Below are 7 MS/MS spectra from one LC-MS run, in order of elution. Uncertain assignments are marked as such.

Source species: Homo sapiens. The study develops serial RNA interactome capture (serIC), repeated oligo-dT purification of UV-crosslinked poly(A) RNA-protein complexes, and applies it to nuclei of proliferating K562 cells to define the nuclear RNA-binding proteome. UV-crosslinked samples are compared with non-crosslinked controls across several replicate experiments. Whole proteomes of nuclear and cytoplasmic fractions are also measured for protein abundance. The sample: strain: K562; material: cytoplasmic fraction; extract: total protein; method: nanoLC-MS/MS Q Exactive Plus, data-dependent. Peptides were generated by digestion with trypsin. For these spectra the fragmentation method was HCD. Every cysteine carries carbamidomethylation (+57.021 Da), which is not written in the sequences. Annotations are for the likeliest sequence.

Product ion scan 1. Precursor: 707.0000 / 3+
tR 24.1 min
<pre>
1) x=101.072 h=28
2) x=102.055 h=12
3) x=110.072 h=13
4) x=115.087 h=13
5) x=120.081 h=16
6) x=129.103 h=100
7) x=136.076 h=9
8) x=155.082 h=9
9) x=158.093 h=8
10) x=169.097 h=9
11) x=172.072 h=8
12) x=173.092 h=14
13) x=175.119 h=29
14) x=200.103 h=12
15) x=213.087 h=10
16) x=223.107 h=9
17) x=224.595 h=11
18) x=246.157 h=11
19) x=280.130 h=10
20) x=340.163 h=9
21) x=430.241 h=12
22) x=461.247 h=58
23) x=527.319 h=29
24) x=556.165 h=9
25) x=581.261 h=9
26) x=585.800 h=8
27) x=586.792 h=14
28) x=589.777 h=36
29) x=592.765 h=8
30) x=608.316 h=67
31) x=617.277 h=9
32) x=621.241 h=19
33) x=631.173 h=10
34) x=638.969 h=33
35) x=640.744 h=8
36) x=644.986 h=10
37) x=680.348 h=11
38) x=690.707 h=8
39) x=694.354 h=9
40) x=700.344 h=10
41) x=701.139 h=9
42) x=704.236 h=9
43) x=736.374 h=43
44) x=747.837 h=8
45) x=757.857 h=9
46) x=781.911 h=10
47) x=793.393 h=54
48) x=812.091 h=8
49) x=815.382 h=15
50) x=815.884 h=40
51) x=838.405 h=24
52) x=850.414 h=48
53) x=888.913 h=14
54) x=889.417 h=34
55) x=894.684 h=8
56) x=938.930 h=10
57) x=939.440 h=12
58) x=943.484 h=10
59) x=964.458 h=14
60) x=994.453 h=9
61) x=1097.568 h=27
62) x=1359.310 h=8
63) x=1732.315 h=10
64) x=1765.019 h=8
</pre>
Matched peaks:
  175.12 y1 +R
  246.16 y2 +A
  461.25 y4 +SQ
  608.32 y5 +F
  736.37 y7 +GA
  793.39 y8 +G
  850.41 y9 +G
  964.46 y10 +N
  938.93 y21++
  527.32 b5
  158.09 y1-NH3
  994.45 y22-H2O++
  747.84 b18-NH3++
  172.07 int GGG
  101.07 imm(Q)
  102.06 imm(E)
  120.08 imm(F)
  939.44 y21++ 13C
Best hit: IEKGVGGNN[Deamidated]GGNGNGGGAFSQAR
Probability: 45%
Next best: IEKGVGGNNGGN[Deamidated]GNGGGAFSQAR (30%); IEKGVGGN[Deamidated]NGGNGNGGGAFSQAR (10%)
The peaks do not settle the modification site.

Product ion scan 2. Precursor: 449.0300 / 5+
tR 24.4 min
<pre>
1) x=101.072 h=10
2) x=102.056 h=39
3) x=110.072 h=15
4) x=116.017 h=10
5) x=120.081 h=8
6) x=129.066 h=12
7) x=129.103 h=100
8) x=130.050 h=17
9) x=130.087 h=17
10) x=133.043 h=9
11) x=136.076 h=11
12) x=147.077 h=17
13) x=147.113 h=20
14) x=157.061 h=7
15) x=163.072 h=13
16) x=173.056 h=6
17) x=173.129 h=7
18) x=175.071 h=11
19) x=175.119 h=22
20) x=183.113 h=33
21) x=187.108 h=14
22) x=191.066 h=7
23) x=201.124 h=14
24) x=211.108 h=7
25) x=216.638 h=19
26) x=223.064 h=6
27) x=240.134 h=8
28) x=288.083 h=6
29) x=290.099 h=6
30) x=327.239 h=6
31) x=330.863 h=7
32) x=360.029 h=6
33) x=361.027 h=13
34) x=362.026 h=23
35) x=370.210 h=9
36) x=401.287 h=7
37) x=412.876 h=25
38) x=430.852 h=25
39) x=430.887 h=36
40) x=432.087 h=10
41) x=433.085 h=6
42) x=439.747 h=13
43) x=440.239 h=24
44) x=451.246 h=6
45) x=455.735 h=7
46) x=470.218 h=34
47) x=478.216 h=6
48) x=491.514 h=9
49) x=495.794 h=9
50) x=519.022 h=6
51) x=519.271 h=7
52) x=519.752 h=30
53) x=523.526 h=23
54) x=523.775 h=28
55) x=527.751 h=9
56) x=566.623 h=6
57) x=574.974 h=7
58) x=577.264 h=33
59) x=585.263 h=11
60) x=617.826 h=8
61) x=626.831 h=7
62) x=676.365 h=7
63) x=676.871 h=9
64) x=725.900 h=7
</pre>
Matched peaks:
  147.11 y1 +K
  455.74 y8++
  626.83 y11++ +VKD
  676.37 y12++ +V
  451.25 y12+++
  725.90 y13++ +V
  566.62 y15+++ +SC
  327.24 b3 +KVV
  129.10 y1-H2O
  130.09 y1-NH3
  201.12 y2-NH3
  617.83 y11-H2O++
  101.07 imm(Q)
  102.06 imm(E)
  133.04 imm(C(cam))
  136.08 imm(Y)
  676.87 y12++ 13C
Best hit: KVVGCSCVVVKDYGKESQAK
Probability: 90%
Next best: none in contention

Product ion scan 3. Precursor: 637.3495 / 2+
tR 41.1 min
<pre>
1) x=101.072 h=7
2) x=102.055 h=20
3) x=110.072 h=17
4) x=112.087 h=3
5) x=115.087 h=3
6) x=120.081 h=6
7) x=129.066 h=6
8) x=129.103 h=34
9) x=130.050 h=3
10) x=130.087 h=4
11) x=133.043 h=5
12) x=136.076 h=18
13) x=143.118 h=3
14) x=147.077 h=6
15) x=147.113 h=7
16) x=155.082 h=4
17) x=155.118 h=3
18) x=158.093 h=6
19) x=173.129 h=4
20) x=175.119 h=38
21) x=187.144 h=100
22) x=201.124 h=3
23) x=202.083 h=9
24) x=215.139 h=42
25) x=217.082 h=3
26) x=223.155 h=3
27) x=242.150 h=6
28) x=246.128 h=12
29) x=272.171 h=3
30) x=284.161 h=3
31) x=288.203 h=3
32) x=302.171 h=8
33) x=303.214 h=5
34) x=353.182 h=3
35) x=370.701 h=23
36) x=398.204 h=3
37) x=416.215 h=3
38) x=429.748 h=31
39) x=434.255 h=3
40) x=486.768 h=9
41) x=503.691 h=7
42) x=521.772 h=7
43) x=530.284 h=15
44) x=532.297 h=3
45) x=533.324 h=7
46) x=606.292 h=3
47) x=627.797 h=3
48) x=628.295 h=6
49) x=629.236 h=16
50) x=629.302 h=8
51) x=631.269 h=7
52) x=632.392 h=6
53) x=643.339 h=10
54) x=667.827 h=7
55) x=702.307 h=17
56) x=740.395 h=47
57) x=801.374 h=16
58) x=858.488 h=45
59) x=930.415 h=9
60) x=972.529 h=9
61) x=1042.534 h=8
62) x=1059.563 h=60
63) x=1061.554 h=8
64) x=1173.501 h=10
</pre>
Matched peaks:
  175.12 y1 +R
  303.21 y2 +K
  434.26 y3 +M
  533.32 y4 +V
  632.39 y5 +V
  858.49 y7 +PE
  429.75 y7++
  972.53 y8 +N
  486.77 y8++
  1059.56 y9 +S
  530.28 y9++
  215.14 b2 +TI
  302.17 b3 +S
  416.22 b4 +N
  158.09 y1-NH3
  1042.53 y9-NH3
  521.77 y9-NH3++
  284.16 b3-H2O
  398.20 b4-H2O
  187.14 a2
  173.13 int IS-CO
  201.12 int IS
  202.08 int SN
  102.06 imm(E)
  112.09 imm(R-NH3)
Best hit: TISNPEVVMKR
Probability: 99%
Next best: none in contention

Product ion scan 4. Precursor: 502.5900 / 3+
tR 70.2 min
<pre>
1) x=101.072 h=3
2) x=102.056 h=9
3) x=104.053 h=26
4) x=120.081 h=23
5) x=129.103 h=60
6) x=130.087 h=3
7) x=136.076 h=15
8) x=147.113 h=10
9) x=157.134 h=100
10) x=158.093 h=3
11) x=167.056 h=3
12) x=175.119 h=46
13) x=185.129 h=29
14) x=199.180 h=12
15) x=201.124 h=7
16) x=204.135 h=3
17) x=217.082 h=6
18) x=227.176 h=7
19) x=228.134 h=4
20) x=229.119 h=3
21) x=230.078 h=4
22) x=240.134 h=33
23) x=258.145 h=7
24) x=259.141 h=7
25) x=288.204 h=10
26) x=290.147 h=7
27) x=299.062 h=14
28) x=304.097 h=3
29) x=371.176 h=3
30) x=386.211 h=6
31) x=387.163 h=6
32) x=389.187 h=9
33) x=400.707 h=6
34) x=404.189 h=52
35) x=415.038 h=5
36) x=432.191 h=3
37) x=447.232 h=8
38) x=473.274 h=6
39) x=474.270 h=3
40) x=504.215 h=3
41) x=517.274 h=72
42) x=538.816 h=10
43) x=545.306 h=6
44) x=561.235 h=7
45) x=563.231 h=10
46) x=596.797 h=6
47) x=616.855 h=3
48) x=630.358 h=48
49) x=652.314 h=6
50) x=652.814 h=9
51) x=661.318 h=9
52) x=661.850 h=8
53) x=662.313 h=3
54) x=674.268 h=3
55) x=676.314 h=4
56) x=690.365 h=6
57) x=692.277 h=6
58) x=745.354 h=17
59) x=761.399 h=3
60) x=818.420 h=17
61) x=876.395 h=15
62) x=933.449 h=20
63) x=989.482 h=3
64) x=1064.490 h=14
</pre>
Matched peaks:
  175.12 y1 +R
  290.15 y2 +D
  404.19 y3 +N
  517.27 y4 +L
  259.14 y4++
  630.36 y5 +L
  761.40 y6 +M
  818.42 y7 +G
  933.45 y8 +N[Deamidated]
  1064.49 y9 +M
  596.80 y10++ +K
  661.32 y11++ +E
  185.13 b2 +AI
  745.35 b7
  876.40 b8 +M
  989.48 b9 +L
  158.09 y1-NH3
  387.16 y3-NH3
  400.71 y7-H2O++
  652.31 y11-H2O++
  157.13 a2
  199.18 int LL-CO
  227.18 int LL
  228.13 int LN
  230.08 int ND
  240.13 int EK-H2O
  258.15 int EK
  304.10 int MN[Deamidated]G
  371.18 int EKM-H2O
  389.19 int EKM
  432.19 int KMN[Deamidated]G
  504.22 int EKMN[Deamidated]
  102.06 imm(E)
  104.05 imm(M)
  652.81 y11-H2O++ 13C
Best hit: AIEKMN[Deamidated]GMLLNDR
Probability: 90%
Next best: none in contention

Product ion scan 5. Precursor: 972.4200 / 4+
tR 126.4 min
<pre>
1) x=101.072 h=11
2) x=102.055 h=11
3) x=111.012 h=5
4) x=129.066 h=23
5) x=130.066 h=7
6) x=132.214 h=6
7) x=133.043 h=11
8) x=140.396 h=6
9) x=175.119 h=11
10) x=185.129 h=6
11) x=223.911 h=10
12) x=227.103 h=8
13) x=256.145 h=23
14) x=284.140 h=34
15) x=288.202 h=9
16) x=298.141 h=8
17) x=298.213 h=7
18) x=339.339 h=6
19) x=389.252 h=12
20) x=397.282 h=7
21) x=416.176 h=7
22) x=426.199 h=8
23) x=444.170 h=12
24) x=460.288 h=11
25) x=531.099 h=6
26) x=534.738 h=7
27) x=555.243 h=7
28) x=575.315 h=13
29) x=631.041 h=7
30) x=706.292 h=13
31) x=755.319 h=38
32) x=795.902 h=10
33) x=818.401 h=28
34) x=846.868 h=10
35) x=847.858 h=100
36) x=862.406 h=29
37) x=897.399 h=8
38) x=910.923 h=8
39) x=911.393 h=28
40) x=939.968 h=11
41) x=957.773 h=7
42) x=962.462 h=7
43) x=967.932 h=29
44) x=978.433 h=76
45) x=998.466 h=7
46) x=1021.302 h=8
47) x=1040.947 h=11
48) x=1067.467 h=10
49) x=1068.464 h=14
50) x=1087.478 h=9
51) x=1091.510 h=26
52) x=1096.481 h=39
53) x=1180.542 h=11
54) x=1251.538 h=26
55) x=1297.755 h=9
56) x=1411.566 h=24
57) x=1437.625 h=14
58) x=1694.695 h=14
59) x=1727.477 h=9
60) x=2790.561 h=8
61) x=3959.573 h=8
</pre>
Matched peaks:
  175.12 y1 +R
  288.20 y2 +L
  389.25 y3 +T
  460.29 y4 +A
  575.32 y5 +D
  818.40 y7 +NE
  978.43 y8 +C
  1091.51 y9 +I
  1251.54 y10 +C
  1411.57 y11 +C
  706.29 y11++
  1694.70 y13 +PW
  847.86 y13++
  1437.63 y23++
  1068.46 y26+++ +DVD
  129.07 b2 +GA
  555.24 b6
  897.40 b9 +QDV
  1096.48 b20++
  1087.48 b20-H2O++
  101.07 a2
  227.10 int EP
  256.15 int PW-CO
  284.14 int PW
  298.14 int AEP
  426.20 int PEAQ
  444.17 int PWC
  102.06 imm(E)
  133.04 imm(C(cam))
Best hit: GAEPEAQDVDPRPEAEEEELPWCCICNEDATLR with an M+1 precursor
Probability: 60%
Next best: GAEPEAQ[Deamidated]DVDPRPEAEEEELPWCCICNEDATLR (30%)
Deamidation and a 13C precursor both add about 1 Da.

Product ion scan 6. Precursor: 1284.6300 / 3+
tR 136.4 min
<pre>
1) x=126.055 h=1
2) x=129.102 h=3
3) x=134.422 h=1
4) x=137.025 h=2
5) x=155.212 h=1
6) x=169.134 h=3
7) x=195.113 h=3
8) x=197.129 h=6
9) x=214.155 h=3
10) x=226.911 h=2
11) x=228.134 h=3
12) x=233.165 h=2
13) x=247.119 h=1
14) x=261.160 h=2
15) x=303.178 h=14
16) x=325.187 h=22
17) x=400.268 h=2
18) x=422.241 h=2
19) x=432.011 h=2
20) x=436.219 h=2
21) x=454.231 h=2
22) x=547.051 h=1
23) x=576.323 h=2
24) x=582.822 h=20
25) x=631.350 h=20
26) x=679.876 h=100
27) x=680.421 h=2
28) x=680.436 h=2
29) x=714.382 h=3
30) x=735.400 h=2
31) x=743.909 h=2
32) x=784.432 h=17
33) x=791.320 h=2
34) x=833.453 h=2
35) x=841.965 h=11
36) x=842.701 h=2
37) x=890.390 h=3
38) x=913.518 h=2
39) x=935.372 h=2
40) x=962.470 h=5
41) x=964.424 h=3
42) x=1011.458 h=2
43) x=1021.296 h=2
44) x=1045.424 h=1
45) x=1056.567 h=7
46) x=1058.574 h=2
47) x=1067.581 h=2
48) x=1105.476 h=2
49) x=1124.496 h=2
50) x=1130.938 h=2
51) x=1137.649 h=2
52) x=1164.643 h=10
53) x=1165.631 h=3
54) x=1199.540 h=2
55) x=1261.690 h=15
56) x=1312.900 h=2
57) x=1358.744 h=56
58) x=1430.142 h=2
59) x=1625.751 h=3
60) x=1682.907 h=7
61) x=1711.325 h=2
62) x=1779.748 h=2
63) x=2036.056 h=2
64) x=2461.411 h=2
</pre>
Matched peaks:
  303.18 y2 +QR
  784.43 y7
  1067.58 y10 +PSV
  1164.64 y11 +P
  582.82 y11++
  1261.69 y12 +P
  631.35 y12++
  1358.74 y13 +P
  679.88 y13++
  743.91 y14++ +Q
  841.97 y16++ +PV
  791.32 b14++
  890.39 b16++ +VV
  833.45 y16-NH3++
  1011.46 b18-H2O++
  169.13 int PV-CO
  195.11 int PP
  197.13 int PV
  228.13 int VQ
  233.17 int FI-CO
  261.16 int FI
  325.19 int PVQ
  422.24 int PVQP
  454.23 int EPVQ
Best hit: SNKFQNSSVEDDDDVVFIEPVQPPPPSVPVVADQR with an M+1 precursor
Probability: 90%
Next best: none in contention

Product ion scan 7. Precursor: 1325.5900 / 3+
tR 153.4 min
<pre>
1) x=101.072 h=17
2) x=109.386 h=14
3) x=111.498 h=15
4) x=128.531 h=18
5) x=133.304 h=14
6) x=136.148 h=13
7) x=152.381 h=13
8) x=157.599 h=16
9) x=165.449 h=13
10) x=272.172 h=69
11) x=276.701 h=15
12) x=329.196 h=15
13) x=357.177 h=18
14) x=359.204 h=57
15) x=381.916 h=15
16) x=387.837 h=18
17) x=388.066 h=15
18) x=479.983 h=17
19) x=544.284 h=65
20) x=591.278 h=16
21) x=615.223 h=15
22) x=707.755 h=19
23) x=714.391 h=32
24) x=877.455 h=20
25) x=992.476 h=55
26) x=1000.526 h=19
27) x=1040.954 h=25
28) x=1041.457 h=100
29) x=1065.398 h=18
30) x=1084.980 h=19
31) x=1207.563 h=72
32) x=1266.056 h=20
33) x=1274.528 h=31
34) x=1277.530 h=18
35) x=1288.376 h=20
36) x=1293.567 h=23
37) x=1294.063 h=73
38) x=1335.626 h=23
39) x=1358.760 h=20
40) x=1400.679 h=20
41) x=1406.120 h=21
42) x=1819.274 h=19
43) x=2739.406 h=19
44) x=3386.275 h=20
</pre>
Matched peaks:
  272.17 y2 +PR
  359.20 y3 +S
  544.28 y6 +GGA
  714.39 y8 +GL
  877.46 y9 +Y
  992.48 y10 +D
  1207.56 y12 +SQ
  1335.63 y14 +GA
  1040.95 y20++
  1293.57 y25++
  1406.12 y27++ +PQ
  357.18 b3 +DLQ
  101.07 imm(Q)
  1041.46 y20++ 13C
  1294.06 y25++ 13C
Best hit: DLQSEFGITGDPQPSSFSPSSWCQGASQDYGLGGASPR with an M+1 precursor
Probability: 50%
Next best: DLQSEFGITGDPQPSSFSPSSWCQ[Deamidated]GASQDYGLGGASPR (40%)